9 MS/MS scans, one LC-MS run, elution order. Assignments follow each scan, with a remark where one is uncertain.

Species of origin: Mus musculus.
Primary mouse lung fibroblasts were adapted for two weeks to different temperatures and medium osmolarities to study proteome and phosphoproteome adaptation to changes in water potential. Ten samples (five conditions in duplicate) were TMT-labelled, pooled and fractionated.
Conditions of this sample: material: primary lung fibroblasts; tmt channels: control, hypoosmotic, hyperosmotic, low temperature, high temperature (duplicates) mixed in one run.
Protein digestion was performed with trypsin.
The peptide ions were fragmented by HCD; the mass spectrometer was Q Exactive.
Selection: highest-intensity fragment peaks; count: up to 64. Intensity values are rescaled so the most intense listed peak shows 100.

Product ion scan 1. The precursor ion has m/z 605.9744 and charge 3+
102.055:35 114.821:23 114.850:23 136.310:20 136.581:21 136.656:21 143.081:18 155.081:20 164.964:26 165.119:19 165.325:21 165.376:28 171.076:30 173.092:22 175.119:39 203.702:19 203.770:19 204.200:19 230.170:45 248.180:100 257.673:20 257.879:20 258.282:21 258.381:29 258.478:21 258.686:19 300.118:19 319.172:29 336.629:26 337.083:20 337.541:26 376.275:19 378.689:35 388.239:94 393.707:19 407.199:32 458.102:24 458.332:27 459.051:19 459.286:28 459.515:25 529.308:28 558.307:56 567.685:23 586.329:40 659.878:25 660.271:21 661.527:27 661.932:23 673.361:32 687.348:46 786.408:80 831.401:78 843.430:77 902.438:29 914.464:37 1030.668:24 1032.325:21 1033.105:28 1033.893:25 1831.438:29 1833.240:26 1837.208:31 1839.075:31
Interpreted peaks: immonium E = 102.055 | y1 = 175.119 | intact tag = 230.170 | int P(+15.99)GE = 300.118 | y3 = 319.172 | b2 = 388.239 | y8^2 = 393.707 | y5 = 529.308 | b4 = 558.307 | y6 = 586.329 | y7 = 673.361 | b5 = 687.348 | y8 = 786.408 | b7 = 831.401 | y9 = 843.430 | b8 = 902.438 | y10 = 914.464
Proposed sequence: (+229.16)-GTP(+15.99)GESGAAGP(+15.99)SGPIGSR (0.75)

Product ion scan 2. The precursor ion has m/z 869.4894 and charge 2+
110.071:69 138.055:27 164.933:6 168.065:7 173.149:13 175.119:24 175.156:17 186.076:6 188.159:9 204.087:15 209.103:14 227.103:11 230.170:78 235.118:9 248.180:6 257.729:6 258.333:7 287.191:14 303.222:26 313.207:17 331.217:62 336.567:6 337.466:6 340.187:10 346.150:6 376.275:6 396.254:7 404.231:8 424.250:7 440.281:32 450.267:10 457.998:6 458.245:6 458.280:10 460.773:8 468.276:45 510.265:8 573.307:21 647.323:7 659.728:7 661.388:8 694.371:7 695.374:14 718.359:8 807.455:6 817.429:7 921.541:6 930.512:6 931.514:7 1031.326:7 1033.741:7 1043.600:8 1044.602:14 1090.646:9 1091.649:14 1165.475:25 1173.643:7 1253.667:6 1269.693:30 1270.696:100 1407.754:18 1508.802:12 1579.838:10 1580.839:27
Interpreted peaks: immonium H = 110.071 | y1 = 175.119 | intact tag = 230.170 | a1 = 303.222 | b1 = 331.217 | int PEL = 340.187 | a2 = 440.281 | b2-H2O = 450.267 | b6^2 = 460.773 | b2 = 468.276 | y4 = 510.265 | y5 = 647.323 | b4 = 694.371 | b4 iso1 = 695.374 | y6 = 718.359 | b5 = 807.455 | y7 = 817.429 | y8 = 930.512 | y8 iso1 = 931.514 | y9 = 1043.600 | y9 iso1 = 1044.602 | b8 = 1090.646 | b8 iso1 = 1091.649 | y11 = 1269.693 | y11 iso1 = 1270.696
Proposed sequence: (+229.16)-THPELLVAHAYTR selected as M+1 (0.99)
Theoretical neutral mass: 1735.9572 Da | Stretches of unproven order: P3-E4, A10-T12

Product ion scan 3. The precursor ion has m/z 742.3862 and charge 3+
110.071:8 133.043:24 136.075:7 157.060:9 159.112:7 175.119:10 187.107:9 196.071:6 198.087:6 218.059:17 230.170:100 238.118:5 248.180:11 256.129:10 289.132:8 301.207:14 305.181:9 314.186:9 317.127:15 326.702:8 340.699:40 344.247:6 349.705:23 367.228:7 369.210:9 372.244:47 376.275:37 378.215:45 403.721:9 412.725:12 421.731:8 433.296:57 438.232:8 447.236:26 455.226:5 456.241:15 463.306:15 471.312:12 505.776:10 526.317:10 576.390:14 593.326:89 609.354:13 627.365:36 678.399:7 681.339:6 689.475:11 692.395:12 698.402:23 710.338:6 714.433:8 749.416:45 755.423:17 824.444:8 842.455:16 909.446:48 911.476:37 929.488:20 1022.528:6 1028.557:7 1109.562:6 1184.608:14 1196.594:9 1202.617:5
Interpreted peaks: immonium C(cam) = 133.043 | int SV-CO = 159.112 | int SV = 187.107 | int C(+57.02)G = 218.059 | intact tag = 230.170 | int PGT-H2O = 238.118 | int PGT = 256.129 | b1 = 301.207 | int C(+57.02)GV = 317.127 | a2 = 344.247 | b2 = 372.244 | y1 = 376.275 | y2 = 433.296 | y6^2 = 455.226 | b4 = 526.317 | y3 = 593.326 | b5-H2O = 609.354 | b5 = 627.365 | y4 = 692.395 | b6 = 698.402 | y5 = 749.416 | b7 = 755.423 | b8-H2O = 824.444 | b8 = 842.455 | y6 = 909.446 | b9-H2O = 911.476 | b9 = 929.488 | y7 = 1022.528 | b10 = 1028.557 | y8 = 1109.562 | b12-H2O = 1184.608 | y9 = 1196.594 | b12 = 1202.617
Proposed sequence: (+229.16)-AAPGTAGSSVSSIC(+57.02)GVC(+57.02)GK(+229.16) selected as M+1 (0.99)
Theoretical neutral mass: 2223.1393 Da | Stretches of unproven order: P3-G4

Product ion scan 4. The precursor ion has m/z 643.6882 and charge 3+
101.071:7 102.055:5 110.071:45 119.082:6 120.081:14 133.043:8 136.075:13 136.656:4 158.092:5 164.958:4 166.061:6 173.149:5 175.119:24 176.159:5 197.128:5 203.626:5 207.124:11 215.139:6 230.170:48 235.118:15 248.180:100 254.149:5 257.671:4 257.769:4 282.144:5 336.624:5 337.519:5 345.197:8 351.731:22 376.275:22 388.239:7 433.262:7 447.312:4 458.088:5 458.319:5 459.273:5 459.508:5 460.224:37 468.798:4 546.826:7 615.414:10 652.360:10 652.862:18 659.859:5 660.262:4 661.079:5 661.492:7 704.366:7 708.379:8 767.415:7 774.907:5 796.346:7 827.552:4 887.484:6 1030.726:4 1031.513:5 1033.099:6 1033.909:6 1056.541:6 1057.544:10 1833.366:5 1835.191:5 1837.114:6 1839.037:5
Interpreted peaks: immonium Q = 101.071 | immonium E = 102.055 | immonium F = 120.081 | immonium Y = 136.075 | y1-NH3 = 158.092 | y1 = 175.119 | intact tag = 230.170 | b2^2 = 351.731 | b3^2 = 433.262 | b5^2 = 546.826
Proposed sequence: (+229.16)-K(+229.16)DYVQAEVSFQ(+0.98)R (0.20) or (+229.16)-K(+229.16)DYVQAEVSFQR selected as M+1 (0.05)

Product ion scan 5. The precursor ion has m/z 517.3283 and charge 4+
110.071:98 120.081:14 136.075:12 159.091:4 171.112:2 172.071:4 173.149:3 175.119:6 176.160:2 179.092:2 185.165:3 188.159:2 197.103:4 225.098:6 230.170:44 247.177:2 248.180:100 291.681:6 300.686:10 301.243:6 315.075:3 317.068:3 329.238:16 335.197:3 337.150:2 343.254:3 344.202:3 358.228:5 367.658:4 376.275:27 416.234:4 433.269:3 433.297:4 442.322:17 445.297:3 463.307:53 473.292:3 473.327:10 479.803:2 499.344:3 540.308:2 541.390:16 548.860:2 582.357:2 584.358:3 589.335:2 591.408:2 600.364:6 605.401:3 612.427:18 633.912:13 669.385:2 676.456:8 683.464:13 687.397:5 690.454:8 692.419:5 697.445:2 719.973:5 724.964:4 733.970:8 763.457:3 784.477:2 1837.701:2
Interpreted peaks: immonium W = 159.091 | y1 = 175.119 | intact tag = 230.170 | a1 = 301.243 | b1 = 329.238 | y5^2 = 344.202 | b3 = 499.344 | b4 = 612.427 | b5 = 683.464 | y5 = 687.397 | y13^2 = 692.419 | y15^2 = 784.477
Proposed sequence: (+229.16)-VGLLALVATAAVARGWLR (0.35)

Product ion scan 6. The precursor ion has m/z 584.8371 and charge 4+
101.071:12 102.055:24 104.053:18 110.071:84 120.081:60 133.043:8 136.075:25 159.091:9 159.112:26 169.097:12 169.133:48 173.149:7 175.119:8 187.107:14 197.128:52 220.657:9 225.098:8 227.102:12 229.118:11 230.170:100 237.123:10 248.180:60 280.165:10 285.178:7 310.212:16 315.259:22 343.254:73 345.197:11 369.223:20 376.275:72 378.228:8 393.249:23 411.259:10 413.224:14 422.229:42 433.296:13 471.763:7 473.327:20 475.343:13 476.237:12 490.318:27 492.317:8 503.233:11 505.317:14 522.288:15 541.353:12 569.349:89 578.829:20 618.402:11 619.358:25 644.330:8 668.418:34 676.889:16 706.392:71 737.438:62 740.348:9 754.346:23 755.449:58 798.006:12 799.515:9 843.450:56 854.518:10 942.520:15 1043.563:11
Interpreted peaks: immonium E = 102.055 | immonium H = 110.071 | int VS-CO = 159.112 | int VS-H2O = 169.097 | int PV-CO = 169.133 | int VS = 187.107 | int PV = 197.128 | int HS = 225.098 | int PE = 227.102 | int EV = 229.118 | intact tag = 230.170 | int PVL = 310.212 | a1 = 315.259 | b1 = 343.254 | y1 = 376.275 | int PVLT = 411.259 | y5-H2O^2 = 413.224 | y5^2 = 422.229 | y6^2 = 471.763 | y2 = 490.318 | y7^2 = 522.288 | a3 = 541.353 | b3 = 569.349 | y8^2 = 578.829 | y3 = 619.358 | b4 = 668.418 | y10^2 = 676.889 | y4 = 706.392 | b5-H2O = 737.438 | b5 = 755.449 | y5 = 843.450 | b6 = 854.518 | y6 = 942.520 | y7 = 1043.563
Proposed sequence: (+229.16)-LPEVSVEPVLTVHSENK(+229.16) selected as M+1 (0.99)
Theoretical neutral mass: 2334.3201 Da | Stretches of unproven order: P2-E3, P8-V9

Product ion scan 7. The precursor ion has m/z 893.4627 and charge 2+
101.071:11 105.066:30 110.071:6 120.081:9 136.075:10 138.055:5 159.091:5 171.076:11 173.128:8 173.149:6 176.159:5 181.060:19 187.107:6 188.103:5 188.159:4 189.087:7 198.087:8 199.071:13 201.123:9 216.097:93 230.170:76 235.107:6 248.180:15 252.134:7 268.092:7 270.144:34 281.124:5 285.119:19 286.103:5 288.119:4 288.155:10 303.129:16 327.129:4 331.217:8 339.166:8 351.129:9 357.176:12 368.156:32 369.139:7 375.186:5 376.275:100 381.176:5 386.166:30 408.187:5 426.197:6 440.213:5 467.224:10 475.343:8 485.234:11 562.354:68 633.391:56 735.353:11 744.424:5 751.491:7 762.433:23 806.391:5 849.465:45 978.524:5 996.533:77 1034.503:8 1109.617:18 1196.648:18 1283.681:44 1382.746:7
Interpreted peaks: immonium Q = 101.071 | immonium F = 120.081 | immonium W = 159.091 | int ST-H2O = 171.076 | int TV-CO = 173.128 | int VS = 187.107 | a2 = 188.103 | int ST = 189.087 | b2-H2O = 198.087 | b2-NH3 = 199.071 | int TV = 201.123 | b2 = 216.097 | intact tag = 230.170 | int FS = 235.107 | int STV-H2O = 270.144 | b3-H2O = 285.119 | b3-NH3 = 286.103 | int SEA = 288.119 | int STV = 288.155 | b3 = 303.129 | int STVS = 375.186 | y1 = 376.275 | b4-H2O = 386.166 | b5-H2O = 485.234 | y2 = 562.354 | y3 = 633.391 | y4-H2O = 744.424 | y4 = 762.433 | y5 = 849.465 | y6-H2O = 978.524 | y6 = 996.533 | y7 = 1109.617 | y8 = 1196.648 | y9 = 1283.681 | y10 = 1382.746
Proposed sequence: SQSTVSSIFSEAWK(+229.16) (0.99)
Theoretical neutral mass: 1784.9148 Da | Stretches of unproven order: S1-Q2

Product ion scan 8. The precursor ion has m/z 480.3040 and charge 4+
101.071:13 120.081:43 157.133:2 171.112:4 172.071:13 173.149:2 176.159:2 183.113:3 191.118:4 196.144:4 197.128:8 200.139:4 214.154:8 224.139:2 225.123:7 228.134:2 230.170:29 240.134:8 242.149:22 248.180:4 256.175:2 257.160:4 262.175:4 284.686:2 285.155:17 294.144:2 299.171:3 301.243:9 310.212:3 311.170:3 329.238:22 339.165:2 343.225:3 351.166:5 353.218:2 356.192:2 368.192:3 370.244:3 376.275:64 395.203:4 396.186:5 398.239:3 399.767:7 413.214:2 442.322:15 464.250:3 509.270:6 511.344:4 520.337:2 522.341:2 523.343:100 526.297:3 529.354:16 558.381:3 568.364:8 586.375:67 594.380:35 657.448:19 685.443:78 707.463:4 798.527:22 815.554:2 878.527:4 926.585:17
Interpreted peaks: immonium Q = 101.071 | immonium F = 120.081 | int LG = 171.112 | int GN = 172.071 | int NI-CO = 200.139 | int LQ-CO = 214.154 | int NI = 228.134 | intact tag = 230.170 | int LQ = 242.149 | y2^2 = 262.175 | int LGN = 285.155 | int QLG = 299.171 | a1 = 301.243 | b1 = 329.238 | int GNIA = 356.192 | y1 = 376.275 | int GVLQ = 398.239 | int QLGN = 413.214 | b2 = 442.322 | b3-H2O = 511.344 | y2 = 523.343 | b3 = 529.354 | a4 = 558.381 | b4-H2O = 568.364 | b4 = 586.375 | y3 = 594.380 | a5 = 657.448 | b5 = 685.443 | y4 = 707.463 | b6 = 798.527 | y6 = 878.527 | b7 = 926.585
Proposed sequence: (+229.16)-VISGVLQLGNIAFK(+229.16) selected as M+1 (0.99)
Theoretical neutral mass: 1916.1865 Da | Stretches of unproven order: G9-N10

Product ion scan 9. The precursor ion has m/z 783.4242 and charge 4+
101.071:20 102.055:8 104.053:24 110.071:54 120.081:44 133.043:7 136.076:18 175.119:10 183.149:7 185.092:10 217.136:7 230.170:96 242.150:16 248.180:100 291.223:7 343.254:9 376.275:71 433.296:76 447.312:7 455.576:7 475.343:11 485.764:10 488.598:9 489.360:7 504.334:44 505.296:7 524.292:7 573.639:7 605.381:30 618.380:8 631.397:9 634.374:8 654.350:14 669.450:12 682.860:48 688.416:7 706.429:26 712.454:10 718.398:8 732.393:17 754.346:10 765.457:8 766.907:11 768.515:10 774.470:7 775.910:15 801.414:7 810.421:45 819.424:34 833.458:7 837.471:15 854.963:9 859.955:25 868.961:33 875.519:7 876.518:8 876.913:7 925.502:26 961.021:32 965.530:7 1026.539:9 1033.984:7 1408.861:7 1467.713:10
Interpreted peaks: immonium Q = 101.071 | immonium M = 104.053 | immonium F = 120.081 | immonium Y = 136.076 | int SP = 185.092 | intact tag = 230.170 | b2-H2O^2 = 242.150 | y1 = 376.275 | y2 = 433.296 | y3 = 504.334 | b7^2 = 524.292 | y4 = 605.381 | b9^2 = 654.350 | b10^2 = 682.860 | y5-H2O = 688.416 | y5 = 706.429 | b11^2 = 732.393 | b12-H2O^2 = 766.907 | b12^2 = 775.910 | b13-H2O^2 = 810.421 | b13^2 = 819.424 | y6 = 837.471 | b14-H2O^2 = 859.955 | b14^2 = 868.961 | b15^2 = 925.502 | b16^2 = 961.021 | y7 = 965.530 | b17^2 = 1026.539
Proposed sequence: (+229.16)-DRNVVFSPYGVSSVLAMLQMTTAGK(+229.16) selected as M+1 (0.99)
Theoretical neutral mass: 3128.6768 Da | Stretches of unproven order: D1-S7, P8-Y9